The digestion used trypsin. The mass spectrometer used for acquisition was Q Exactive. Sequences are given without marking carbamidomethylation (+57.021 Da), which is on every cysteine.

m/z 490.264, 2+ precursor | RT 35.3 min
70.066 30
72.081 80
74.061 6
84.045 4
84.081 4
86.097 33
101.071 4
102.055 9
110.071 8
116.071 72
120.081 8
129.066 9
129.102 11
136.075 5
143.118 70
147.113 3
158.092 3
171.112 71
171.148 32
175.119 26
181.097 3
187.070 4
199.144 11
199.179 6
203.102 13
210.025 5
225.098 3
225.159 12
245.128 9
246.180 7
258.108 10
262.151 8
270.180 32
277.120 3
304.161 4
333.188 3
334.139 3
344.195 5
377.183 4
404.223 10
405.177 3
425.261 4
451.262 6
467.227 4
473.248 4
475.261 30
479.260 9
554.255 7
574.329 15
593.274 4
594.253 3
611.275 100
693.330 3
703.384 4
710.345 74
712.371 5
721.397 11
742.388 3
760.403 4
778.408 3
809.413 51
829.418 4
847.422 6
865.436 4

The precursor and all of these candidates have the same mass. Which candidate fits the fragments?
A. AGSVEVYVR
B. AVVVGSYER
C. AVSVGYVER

The peptide is AVVVGSYER (B).

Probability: 99%
Assigned peaks:
y1 +R: 175.119
y2 +E: 304.161
y3 +Y: 467.227
y4 +S: 554.255
y5 +G: 611.275
y6 +V: 710.345
y7 +V: 809.413
b2 +AV: 171.112
b3 +V: 270.180
y1-17: 158.092
y5-17: 594.253
a2: 143.118
int. VV-28: 171.148
int. VV: 199.144
Imm-V: 72.081
Imm-E-18: 84.045
Imm-E: 102.055
Imm-Y: 136.075